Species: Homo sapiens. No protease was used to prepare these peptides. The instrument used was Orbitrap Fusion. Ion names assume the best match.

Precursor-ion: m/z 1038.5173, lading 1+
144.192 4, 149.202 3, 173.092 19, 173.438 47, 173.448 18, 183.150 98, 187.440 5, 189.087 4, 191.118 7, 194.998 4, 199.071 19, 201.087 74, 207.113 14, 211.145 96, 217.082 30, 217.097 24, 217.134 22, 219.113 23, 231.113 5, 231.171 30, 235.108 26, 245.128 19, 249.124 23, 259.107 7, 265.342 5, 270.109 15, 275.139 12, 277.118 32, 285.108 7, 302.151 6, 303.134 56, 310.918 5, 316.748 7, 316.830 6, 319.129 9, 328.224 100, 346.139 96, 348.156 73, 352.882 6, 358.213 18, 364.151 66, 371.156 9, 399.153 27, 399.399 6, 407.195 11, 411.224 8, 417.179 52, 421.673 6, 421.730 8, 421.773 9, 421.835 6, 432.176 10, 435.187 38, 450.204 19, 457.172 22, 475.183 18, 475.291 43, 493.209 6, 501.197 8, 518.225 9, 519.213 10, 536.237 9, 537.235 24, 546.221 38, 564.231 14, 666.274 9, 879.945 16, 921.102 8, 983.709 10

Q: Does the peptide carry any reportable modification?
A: No.

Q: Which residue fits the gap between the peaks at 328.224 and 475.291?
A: The two peaks differ by 147.067; this matches phenylalanine (F), residue mass 147.068.

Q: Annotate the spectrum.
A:
173.092: a2
201.087: b2
231.171: y2
328.224: y3
346.139: internal EFS-H2O
348.156: b3
358.213: internal FPL
364.151: internal EFS
407.195: a4
417.179: b4-H2O
435.187: b4
475.291: y4
536.237: a5
546.221: b5-H2O
564.231: b5

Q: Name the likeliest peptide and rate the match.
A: AEFSEFPLV
Match confidence: almost certain

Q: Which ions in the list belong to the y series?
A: y2, y3 and y4.